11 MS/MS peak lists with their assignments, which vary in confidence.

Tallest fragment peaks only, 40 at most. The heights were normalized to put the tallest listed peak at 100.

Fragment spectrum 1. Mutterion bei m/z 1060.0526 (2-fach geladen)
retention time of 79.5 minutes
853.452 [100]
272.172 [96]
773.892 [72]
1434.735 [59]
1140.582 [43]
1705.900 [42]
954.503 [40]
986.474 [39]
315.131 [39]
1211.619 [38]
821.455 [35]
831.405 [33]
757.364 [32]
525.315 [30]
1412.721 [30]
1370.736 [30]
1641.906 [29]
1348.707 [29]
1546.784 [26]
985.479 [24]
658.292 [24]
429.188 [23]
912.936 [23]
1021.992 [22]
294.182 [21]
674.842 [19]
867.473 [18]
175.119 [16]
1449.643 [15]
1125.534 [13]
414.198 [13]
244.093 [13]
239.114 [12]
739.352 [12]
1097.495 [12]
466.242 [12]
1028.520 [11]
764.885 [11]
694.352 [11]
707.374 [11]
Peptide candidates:
1. QDAVPPVPAALQSM(ox)PTLDPR - 90%
Matched peaks: 853.452 [y16++], 272.172 [y2], 1705.900 [y16], 315.131 [b3], 821.455 [y16-CH4SO++], 1412.721 [y13], 1641.906 [y16-CH4SO], 294.182 [internal VPP], 175.119 [y1], 414.198 [b4], 244.093 [b2], 707.374 [b7]

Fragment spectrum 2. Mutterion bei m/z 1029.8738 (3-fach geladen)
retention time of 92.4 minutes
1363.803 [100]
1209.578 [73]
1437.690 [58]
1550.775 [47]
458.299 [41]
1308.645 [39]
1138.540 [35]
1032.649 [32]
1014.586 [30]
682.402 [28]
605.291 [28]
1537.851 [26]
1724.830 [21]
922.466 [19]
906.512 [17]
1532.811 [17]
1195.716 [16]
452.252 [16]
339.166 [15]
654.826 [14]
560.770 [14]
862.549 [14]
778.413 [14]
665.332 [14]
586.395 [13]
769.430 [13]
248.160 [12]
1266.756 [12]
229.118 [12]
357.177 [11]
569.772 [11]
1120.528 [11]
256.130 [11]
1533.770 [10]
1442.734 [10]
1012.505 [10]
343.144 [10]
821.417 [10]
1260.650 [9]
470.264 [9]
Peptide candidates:
1. (ac)-AAATIVHDTSEAVELC(pam)PAYGLYLKPITK - 99%
Matched peaks: 1363.803 [y12], 1209.578 [b12], 1437.690 [b14], 1550.775 [b15], 458.299 [y4], 1308.645 [b13], 1138.540 [b11], 1032.649 [y9], 682.402 [y12++], 605.291 [b12++], 1537.851 [y13], 1724.830 [b16], 922.466 [b9], 1195.716 [y10], 452.252 [b5-H2O], 339.166 [b4-H2O], 654.826 [b13++], 560.770 [b11-H2O++], 862.549 [y7], 665.332 [internal PAYGLY], 586.395 [y5], 769.430 [y13++], 248.160 [y2], 1266.756 [y11], 229.118 [internal VE], 357.177 [b4], 569.772 [b11++], 1120.528 [b11-H2O], 256.130 [b3], 343.144 [internal C(pam)PA], 821.417 [b8], 470.264 [b5]

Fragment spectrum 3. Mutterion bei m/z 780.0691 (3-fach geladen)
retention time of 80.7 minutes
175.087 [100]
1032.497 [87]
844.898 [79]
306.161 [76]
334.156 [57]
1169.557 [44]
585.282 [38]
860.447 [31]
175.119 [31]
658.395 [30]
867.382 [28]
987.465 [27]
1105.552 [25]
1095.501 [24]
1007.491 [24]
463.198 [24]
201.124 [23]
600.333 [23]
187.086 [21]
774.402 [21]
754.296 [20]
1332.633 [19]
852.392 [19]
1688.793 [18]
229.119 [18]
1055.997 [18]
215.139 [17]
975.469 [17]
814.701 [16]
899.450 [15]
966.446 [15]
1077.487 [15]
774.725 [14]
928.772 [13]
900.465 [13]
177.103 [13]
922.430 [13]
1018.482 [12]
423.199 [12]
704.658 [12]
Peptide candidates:
1. KPVTDC(pam)VISVPSFFTDAERR - 60%
2. none of these - 40%
Matched peaks: 175.119 [y1], 1105.552 [y19++], 1007.491 [y17++], 774.402 [parent-NH3+++], 899.450 [y15++]

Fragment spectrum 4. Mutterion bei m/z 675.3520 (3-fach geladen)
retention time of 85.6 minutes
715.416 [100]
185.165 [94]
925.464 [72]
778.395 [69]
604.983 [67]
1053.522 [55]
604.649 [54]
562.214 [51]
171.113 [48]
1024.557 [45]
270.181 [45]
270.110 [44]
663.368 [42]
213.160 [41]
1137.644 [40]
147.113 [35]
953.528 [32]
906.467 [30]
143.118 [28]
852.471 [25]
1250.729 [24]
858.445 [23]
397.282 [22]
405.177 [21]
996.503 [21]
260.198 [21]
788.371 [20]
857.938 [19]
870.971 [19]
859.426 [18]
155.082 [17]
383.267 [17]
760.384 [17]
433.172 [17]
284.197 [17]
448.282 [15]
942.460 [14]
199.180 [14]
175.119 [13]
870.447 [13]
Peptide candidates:
1. VAVLLMDTQGAFDSQSTIK - 99%
Matched peaks: 925.464 [y8], 778.395 [y7], 1053.522 [y10], 171.113 [b2], 270.181 [b3], 663.368 [y6], 147.113 [y1], 143.118 [a2], 397.282 [internal AVLL], 996.503 [y9], 260.198 [y2], 383.267 [b4], 760.384 [y7-H2O], 284.197 [internal AVL]

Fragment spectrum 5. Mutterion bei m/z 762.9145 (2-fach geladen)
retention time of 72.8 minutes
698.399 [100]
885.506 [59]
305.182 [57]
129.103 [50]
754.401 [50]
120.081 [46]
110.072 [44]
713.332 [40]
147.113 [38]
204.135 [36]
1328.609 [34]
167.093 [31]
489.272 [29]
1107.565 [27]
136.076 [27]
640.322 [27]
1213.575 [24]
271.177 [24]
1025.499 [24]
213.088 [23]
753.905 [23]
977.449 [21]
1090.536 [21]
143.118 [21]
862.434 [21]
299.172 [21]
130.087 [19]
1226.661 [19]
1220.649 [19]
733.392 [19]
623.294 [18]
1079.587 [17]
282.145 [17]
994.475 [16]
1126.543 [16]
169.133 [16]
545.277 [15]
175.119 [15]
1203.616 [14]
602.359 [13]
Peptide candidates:
1. SGRIFC(pam)TASLIGTK - 90%
Matched peaks: 305.182 [y3], 129.103 [y1-H2O], 754.401 [parent-NH3++], 120.081 [F immonium], 147.113 [y1], 1107.565 [b10], 753.905 [parent-H2O++], 977.449 [b9-NH3], 1090.536 [b10-NH3], 130.087 [y1-NH3], 1220.649 [b11], 994.475 [b9], 545.277 [b10-H2O++], 1203.616 [b11-NH3]

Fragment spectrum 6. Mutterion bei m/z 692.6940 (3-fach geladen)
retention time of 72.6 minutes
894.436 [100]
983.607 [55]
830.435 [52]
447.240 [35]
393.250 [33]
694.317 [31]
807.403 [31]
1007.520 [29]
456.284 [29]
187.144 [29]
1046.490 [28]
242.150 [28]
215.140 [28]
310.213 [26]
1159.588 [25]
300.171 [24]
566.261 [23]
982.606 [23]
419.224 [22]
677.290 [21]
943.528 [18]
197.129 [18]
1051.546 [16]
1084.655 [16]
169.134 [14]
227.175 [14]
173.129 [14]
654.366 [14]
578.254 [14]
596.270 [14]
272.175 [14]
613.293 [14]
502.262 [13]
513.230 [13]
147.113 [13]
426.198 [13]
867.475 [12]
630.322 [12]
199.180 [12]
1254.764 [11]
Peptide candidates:
1. LTLQPVDNSTISLQM(ox)GTNK - 99%
Matched peaks: 894.436 [y8], 830.435 [y8-CH4SO], 694.317 [y6], 807.403 [y7], 1007.520 [y9], 456.284 [b4], 187.144 [a2], 242.150 [internal LQ], 215.140 [b2], 310.213 [b3-H2O], 566.261 [y5], 419.224 [y4], 677.290 [y6-NH3], 943.528 [y9-CH4SO], 197.129 [b2-H2O], 1051.546 [b10-H2O], 502.262 [y5-CH4SO], 513.230 [internal PVDNS], 147.113 [y1], 426.198 [internal PVDN], 630.322 [y6-CH4SO]

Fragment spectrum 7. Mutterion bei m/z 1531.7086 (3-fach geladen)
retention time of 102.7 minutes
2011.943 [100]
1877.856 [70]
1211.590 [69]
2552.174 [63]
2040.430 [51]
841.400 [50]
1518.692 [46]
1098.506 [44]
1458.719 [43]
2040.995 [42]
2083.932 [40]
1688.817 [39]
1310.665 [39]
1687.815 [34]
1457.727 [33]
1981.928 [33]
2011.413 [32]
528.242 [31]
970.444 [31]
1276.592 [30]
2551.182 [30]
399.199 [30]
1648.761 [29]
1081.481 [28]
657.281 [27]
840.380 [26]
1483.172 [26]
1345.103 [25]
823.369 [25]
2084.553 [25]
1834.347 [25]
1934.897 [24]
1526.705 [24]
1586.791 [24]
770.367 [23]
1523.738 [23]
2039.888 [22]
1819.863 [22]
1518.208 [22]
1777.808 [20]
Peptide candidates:
1. ANQDSGPGLSLEEFIAFEHPEEVDYMTEFVIQEALEEHDK - 90%
Matched peaks: 1211.590 [y10], 2552.174 [y21 isotope], 841.400 [y7], 1098.506 [y9], 1458.719 [y12 isotope], 1688.817 [y14 isotope], 1310.665 [y11], 1687.815 [y14], 1457.727 [y12], 1981.928 [y16], 528.242 [y4], 970.444 [y8], 2551.182 [y21], 399.199 [y3], 1081.481 [y9-NH3], 657.281 [y5], 840.380 [b9], 823.369 [b9-NH3], 1586.791 [y13], 770.367 [y6], 1518.208 [y25++]

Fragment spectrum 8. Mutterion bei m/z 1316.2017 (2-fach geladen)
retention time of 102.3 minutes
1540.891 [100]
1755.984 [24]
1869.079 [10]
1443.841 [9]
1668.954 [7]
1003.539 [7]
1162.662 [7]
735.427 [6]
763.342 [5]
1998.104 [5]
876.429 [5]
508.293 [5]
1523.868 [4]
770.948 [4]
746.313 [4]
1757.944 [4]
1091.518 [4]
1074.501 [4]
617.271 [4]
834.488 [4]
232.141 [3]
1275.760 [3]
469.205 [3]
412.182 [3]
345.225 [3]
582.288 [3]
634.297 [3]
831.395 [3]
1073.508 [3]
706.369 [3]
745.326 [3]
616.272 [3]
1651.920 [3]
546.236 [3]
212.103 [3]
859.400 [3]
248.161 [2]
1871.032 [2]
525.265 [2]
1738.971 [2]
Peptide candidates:
1. FFGPNAEISQPPALSQLVNLYLGR - 99%
Matched peaks: 1540.891 [y14], 1755.984 [y16], 1869.079 [y17], 1443.841 [y13], 1668.954 [y15], 1162.662 [y10], 735.427 [y6], 763.342 [b7], 1998.104 [y18], 876.429 [b8], 508.293 [y4], 1523.868 [y14-NH3], 770.948 [y14++], 746.313 [b7-NH3], 1091.518 [b10], 1074.501 [b10-NH3], 617.271 [b6-NH3], 834.488 [y7], 232.141 [y2], 1275.760 [y11], 412.182 [internal PNAE], 345.225 [y3], 634.297 [b6], 1073.508 [b10-H2O], 745.326 [b7-H2O], 1651.920 [y15-NH3], 546.236 [b5-NH3], 212.103 [internal PN], 859.400 [b8-NH3], 525.265 [internal PNAEI], 1738.971 [y16-NH3]

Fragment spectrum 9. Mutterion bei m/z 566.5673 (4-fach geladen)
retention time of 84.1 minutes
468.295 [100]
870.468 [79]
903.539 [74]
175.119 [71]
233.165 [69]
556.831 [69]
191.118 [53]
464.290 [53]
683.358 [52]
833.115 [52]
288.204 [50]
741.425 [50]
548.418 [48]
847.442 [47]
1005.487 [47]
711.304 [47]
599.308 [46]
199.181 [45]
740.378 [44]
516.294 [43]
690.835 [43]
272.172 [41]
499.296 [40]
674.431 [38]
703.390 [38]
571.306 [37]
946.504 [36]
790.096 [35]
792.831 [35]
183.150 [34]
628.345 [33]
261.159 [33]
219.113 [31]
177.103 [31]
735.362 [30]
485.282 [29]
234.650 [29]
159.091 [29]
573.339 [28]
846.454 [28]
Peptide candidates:
1. VFPPAMPPPATHLSPALAPVPR - 60%
2. none of these - 40%
Matched peaks: 468.295 [y4], 175.119 [y1], 740.378 [b7], 272.172 [y2], 234.650 [y4++]

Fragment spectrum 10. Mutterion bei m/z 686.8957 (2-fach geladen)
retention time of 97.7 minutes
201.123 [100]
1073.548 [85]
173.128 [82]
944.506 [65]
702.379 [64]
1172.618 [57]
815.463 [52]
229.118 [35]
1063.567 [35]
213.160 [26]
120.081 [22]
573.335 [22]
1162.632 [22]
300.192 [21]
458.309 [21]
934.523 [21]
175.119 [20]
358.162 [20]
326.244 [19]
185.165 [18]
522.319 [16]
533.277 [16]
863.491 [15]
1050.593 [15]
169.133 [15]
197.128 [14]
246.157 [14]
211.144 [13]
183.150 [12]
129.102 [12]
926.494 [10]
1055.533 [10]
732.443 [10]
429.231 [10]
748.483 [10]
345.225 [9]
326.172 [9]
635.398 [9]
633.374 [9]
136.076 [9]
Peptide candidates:
1. LPVEAMVTILMR - 90%
Matched peaks: 1063.567 [y9], 1162.632 [y10], 934.523 [y8], 175.119 [y1], 863.491 [y7], 211.144 [b2], 183.150 [a2], 732.443 [y6], 633.374 [y5]

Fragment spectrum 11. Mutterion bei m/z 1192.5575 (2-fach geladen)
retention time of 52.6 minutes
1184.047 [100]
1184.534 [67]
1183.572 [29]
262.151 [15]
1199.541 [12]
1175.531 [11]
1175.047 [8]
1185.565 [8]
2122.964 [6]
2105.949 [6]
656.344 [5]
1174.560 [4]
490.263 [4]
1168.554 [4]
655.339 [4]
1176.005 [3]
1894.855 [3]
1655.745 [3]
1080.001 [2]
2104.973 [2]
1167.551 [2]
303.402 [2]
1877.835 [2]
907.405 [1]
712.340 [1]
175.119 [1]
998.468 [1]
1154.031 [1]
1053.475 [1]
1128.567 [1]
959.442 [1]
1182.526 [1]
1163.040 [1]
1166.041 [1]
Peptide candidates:
1. QPYPSRPPFDNQHSQDLDSR - 90%
Matched peaks: 1184.047 [parent-NH3++], 262.151 [y2], 1199.541 [y10], 1185.565 [b10], 2122.964 [b18], 2105.949 [b18-NH3], 490.263 [y4], 1168.554 [b10-NH3], 1894.855 [b16], 1655.745 [y14], 1080.001 [y18++], 1167.551 [b10-H2O], 1877.835 [b16-NH3], 712.340 [b6-NH3], 175.119 [y1], 998.468 [y17++], 1053.475 [b18-NH3++], 1182.526 [y10-NH3]

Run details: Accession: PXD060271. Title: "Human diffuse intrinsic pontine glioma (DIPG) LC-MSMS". Organism of origin: Homo sapiens. Protein cleavage by trypsin. The measurements used Q Exactive HF as the mass spectrometer and HCD for fragmentation.